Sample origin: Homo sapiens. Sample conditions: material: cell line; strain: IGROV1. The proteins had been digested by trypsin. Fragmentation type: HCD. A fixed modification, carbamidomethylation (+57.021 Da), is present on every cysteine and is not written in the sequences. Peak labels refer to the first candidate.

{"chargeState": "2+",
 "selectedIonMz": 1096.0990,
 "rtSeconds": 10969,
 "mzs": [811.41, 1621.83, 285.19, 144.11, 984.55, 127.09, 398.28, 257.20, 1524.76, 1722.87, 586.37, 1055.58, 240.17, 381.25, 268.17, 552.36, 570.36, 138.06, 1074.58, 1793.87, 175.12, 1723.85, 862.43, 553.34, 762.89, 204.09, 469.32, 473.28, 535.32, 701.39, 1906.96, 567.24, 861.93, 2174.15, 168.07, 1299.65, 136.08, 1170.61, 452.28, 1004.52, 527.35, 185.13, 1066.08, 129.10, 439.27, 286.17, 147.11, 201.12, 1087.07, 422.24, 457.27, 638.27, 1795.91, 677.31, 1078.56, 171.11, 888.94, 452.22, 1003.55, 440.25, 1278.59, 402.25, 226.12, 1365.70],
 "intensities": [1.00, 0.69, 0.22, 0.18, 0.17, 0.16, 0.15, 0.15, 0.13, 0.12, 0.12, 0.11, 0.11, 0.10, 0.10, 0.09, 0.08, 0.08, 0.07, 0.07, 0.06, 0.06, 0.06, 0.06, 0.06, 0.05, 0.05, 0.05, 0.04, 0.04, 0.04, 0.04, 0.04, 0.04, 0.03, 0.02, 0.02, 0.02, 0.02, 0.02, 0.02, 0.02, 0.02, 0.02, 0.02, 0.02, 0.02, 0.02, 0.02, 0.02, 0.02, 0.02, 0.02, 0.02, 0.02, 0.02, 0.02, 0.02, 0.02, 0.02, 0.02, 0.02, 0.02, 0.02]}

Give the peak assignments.
y15^2+ 811.41
y15 1621.83
b2 285.19
a1 144.11
y9 984.55
b3 398.28
a2 257.20
y14 1524.76
y16 1722.87
y5 586.37
y10 1055.58
b3-NH3 381.25
b2-NH3 268.17
b5-H2O 552.36
b5 570.36
y1 175.12
y16^2+ isotope 862.43
b5-NH3 553.34
y14^2+ 762.89
b4 469.32
y4 473.28
y6 701.39
y18 1906.96
internal PPQED 567.24
y16^2+ 861.93
y12 1299.65
y11 1170.61
b4-NH3 452.28
internal LA 185.13
internal LAT 286.17
precursor-H2O^2+ 1087.07
y17-NH3^2+ 888.94
internal PPQE 452.22
b9-H2O 1003.55
y3 402.25
internal PQ 226.12

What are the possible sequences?
[+43.0058]-KILATPPQEDAPSVDIANIR
P(correct): 0.95

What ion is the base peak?
The annotation at m/z 811.41 is y15^2+, which stands for the last 15 residues (PPQEDAPSVDIANIR), charge 2+.